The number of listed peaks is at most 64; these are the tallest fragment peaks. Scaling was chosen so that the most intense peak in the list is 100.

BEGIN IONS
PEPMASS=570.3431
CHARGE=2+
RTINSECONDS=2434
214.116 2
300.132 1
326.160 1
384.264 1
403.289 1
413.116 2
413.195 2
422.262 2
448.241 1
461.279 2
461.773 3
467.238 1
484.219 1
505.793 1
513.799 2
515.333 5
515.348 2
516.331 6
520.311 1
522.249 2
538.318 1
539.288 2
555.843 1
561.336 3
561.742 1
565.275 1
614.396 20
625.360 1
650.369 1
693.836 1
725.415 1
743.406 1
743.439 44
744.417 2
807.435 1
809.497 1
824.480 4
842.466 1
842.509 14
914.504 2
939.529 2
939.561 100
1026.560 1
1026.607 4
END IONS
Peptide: LSPVEVNLLR (99%)
Mods: none; Molecular formula: C51H90N14O15; Error: +0.6 ppm; Explained intensity: 81%; Bonds covered: 6 of 9; Protein match: NAD(FAD)-utilizing dehydrogenase (CCNA_00674, A0A0H3C4C5); Observed mass: 1138.672 Da
Marked peaks:
- y_4, 515.333
- y_5, 614.396
- y_6, 743.439
- y_7, 842.509
- y_8, 939.561
- y_9, 1026.607
- y_9++, 513.799
- b_6, 625.360
- y_3-NH3, 384.264
- y_8-H2O++, 461.279
- y_8-NH3++, 461.773
- parent-H2O++, 561.336
- VN internal, 214.116

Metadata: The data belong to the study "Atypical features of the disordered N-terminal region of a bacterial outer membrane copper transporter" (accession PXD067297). organism=Caulobacter vibrioides NA1000. Experimental condition: strain: NA1000; medium: PYE. Digested with trypsin. Acquisition was done on timsTOF Pro.